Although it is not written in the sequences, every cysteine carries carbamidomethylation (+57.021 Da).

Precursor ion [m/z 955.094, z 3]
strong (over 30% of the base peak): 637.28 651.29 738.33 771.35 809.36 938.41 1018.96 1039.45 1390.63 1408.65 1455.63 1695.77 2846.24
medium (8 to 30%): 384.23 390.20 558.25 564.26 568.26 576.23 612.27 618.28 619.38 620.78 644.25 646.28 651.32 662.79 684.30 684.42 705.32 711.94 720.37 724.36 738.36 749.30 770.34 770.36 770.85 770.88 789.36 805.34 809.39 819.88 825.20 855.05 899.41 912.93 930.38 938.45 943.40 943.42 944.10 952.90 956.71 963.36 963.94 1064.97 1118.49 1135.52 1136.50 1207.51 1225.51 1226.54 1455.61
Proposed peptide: ETASQTTSSEISSVMVGETEASSSSQDK - fairly high, 90%
Modifications: none
Bond coverage: 13 of 27
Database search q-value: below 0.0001
Protein match: Serine/threonine-protein phosphatase 4 regulatory subunit 2 (PPP4R2, Q9NY27)
Protein positions: 258-285
Observed mass: 2862.260 Da
Fragment assignments: b14-H2O at 1390.63; y7 at 738.33; y8 at 809.36; y9 at 938.41; y6 at 651.29; b17 at 1695.77; y10 at 1039.45; b14 at 1408.65; y14 at 1455.63; y13++ at 662.79; b6 at 618.28; y12 at 1225.51; b11 at 1135.52; y12-H2O at 1207.51; b11-NH3 at 1118.49; y11-NH3++ at 576.23; y18-NH3++ at 912.93; y5 at 564.26; y3 at 390.20

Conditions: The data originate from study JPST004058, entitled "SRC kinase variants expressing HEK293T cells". Species sampled: Homo sapiens. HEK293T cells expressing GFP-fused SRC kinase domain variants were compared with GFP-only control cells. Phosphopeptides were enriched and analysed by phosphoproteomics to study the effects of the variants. Recorded for this sample: strain: HEK293T; material: cell lysate; extract: TiO2 phosphopeptide enrichment; genotype: GFP only (control). The peptides come from proteins digested with trypsin.